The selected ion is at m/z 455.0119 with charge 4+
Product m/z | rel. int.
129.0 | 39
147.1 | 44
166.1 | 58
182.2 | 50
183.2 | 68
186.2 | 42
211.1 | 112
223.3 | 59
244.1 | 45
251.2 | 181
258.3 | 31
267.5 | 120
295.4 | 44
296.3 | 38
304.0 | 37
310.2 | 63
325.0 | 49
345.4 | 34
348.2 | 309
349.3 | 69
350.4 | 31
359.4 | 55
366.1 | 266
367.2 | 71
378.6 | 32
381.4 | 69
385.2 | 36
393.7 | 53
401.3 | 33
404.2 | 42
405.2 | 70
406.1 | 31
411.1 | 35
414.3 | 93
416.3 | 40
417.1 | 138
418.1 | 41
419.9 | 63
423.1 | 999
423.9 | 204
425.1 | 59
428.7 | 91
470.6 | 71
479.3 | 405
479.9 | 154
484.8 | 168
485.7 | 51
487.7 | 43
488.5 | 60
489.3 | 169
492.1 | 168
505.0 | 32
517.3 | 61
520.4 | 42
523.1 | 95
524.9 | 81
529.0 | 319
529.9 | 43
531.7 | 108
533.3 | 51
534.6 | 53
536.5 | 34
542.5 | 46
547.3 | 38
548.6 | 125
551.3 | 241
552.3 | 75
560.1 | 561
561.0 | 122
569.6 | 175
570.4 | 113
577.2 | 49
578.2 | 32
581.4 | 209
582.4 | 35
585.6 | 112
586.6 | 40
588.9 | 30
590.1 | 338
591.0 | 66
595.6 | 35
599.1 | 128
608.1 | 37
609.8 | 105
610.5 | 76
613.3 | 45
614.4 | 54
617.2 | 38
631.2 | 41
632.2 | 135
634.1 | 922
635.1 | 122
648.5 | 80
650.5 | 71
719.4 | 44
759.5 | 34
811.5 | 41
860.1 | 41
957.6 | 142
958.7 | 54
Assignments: 147.1 (y1) | 489.3 (y5) | 529.0 (y10^2+) | 585.6 (y11^2+) | 634.1 (y12^2+) | 484.8 (y14^3+) | 523.1 (y15^3+) | 251.2 (b2) | 366.1 (b3) | 551.3 (b5) | 648.5 (b6) | 524.9 (b15^3+) | 414.3 (y4-18) | 348.2 (b3-18) | 405.2 (b4-18) | 533.3 (b5-18) | 423.1 (y12^3+ or b4) | 479.3 (y9^2+ or b9^2+) | 957.6 (y9 or b9) | 367.2 (b3 iso1) | 552.3 (b5 iso1)
Best candidate: HLDGKPLVPNEKGVSVK
Conf.: high, 99%
Chemical formula: C81H137N23O24 | Precursor mass error: -1.2 ppm | Explained intensity: 45% | Bond coverage: 8 of 16 | Protein's organism: Homo sapiens | Precursor neutral mass: 1816.018 Da | Termini: one end was not made by the enzyme

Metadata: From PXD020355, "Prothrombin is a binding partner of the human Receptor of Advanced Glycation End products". Taxon: Homo sapiens. Recorded for this sample: material: plasma; extract: pull-down eluate, SDS-PAGE gel band, trypsin and chymotrypsin in-gel digest; fraction: gel spot 36. The digest was prepared with trypsin. Instrument = LTQ Orbitrap; fragmentation = CID. Expect fragment mass errors of up to 0.5 m/z.